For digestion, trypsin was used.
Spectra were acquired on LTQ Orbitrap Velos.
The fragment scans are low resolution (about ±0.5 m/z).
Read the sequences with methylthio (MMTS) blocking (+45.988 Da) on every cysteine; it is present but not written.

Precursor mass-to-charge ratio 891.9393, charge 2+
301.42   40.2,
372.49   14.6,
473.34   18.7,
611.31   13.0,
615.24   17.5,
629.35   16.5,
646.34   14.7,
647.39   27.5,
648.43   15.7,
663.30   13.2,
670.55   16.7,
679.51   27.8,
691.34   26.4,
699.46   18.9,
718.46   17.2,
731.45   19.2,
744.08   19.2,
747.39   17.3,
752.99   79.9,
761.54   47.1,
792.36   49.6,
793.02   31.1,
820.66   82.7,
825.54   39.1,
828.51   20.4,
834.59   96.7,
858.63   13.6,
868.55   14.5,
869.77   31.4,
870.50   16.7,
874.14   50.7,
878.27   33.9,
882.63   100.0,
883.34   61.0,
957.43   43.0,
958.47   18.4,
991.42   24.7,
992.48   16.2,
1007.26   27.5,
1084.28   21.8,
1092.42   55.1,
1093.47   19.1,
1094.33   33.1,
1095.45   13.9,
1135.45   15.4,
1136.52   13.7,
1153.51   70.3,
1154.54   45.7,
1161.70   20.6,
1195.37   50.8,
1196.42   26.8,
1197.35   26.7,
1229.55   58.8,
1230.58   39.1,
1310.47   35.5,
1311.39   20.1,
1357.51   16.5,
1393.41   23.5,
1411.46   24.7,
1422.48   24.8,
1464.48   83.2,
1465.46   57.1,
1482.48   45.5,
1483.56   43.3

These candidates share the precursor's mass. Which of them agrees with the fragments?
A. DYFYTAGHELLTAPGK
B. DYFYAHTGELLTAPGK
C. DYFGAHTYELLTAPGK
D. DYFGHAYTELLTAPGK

C, which is DYFGAHTYELLTAPGK.

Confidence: 0.99
Peak assignments: 882.63 parent-H2O++ | 834.59 y15++ | 1464.48 b13-H2O | 752.99 y14++ | 1229.55 y11 | 1465.46 b13-H2O isotope | 1092.42 y10 | 792.36 b7 | 1482.48 b13 | 1483.56 b13 isotope | 1230.58 y11 isotope | 1310.47 b11 | 679.51 y13++ | 691.34 b6 | 1411.46 b12 | 991.42 y9 | 1393.41 b12-H2O | 1084.28 b9 | 828.51 y8 | 1311.39 b11 isotope | 1093.47 y10 isotope | 699.46 y7 | 473.34 y5 | 615.24 y11++ | 1357.51 y13 | 992.48 y9 isotope | 663.30 a6